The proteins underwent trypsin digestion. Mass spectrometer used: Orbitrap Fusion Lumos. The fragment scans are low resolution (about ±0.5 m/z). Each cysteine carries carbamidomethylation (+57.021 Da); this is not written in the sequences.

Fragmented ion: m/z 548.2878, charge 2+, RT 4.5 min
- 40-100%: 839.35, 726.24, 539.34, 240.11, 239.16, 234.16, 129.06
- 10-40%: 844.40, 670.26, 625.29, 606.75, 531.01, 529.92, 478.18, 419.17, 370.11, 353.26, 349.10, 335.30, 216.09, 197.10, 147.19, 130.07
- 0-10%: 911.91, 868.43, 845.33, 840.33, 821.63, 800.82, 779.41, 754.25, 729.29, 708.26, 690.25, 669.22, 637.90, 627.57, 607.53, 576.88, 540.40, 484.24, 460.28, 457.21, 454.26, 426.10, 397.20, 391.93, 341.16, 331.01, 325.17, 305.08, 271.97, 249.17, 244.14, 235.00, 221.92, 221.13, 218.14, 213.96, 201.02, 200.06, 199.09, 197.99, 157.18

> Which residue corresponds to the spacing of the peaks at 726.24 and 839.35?
The gap equals 113.11 and corresponds to leucine or isoleucine (L/I), which has a residue mass of 113.08.

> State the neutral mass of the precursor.
It comes to 1094.561 Da, via (m/z − 1.00728) × 2.

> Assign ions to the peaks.
129.06 = y1-H2O, 234.16 = y2, 839.35 = y7, 539.34 = p-H2O++, 726.24 = y6, 239.16 = b2-H2O, 353.26 = b3-NH3, 625.29 = y5, 478.18 = y4, 147.19 = y1, 349.10 = y3, 844.40 = b7-H2O, 216.09 = y2-H2O, 370.11 = b3, 454.26 = b4-NH3, 484.24 = y8++, 708.26 = y6-H2O, 729.29 = b6-H2O, 840.33 = y7 isotope

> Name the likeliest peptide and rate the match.
QKITFEDSK (almost certain, 99%)

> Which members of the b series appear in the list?
b3.

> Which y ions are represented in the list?
y1, y2, y3, y4, y5, y6, y7 and y8.

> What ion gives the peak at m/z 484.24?
The peak at m/z 484.24 is assigned to y8++, which represents the last 8 residues (KITFEDSK), charge 2+.